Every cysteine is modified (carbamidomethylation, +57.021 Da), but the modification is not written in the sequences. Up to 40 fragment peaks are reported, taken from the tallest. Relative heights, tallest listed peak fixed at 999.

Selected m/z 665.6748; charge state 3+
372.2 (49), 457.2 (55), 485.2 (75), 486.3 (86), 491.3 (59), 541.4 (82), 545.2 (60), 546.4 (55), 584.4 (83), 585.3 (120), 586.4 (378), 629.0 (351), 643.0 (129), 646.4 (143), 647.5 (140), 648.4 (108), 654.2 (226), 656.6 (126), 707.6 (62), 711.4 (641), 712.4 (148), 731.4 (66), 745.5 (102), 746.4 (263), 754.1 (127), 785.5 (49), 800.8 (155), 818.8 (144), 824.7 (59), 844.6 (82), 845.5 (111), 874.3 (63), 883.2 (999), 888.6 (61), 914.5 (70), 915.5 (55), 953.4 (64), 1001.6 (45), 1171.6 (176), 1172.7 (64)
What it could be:
1. TEEELQALKEIGYICAK - 99%
Modifications: only the fixed ones; Formula: C87H143N21O30S; Monoisotopic mass: 1994.0030 Da; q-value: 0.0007; Protein: Methionine aminopeptidase (map, P0A078); Organism: Staphylococcus aureus; Neutral mass: 1994.003 Da; Order not fixed by the main ion series: T1-E2, L5-L8, I14-K17
Peak annotations: y4 491.3, y9++ 541.4, b5-H2O 584.4, b10++ 586.4, b11++ 643.0, y5 654.2, y6 711.4, y13++ 754.1, y14++ 818.8, y7 824.7, y15++ 883.2, b8 914.5, y8 953.4, b10 1171.6, b10 isotope 1172.7

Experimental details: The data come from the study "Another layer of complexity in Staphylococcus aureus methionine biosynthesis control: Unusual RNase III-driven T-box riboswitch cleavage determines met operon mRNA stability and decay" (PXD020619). The origin of the sample is Staphylococcus aureus subsp. aureus str. Newman. Experimental condition: strain: Newman; material: cells; medium: chemically defined medium without methionine; treatment: methionine addition after methionine deprivation; dose: 10 mM methionine. Digest: trypsin. Low-resolution MS/MS; allow 0.5 m/z on fragment masses.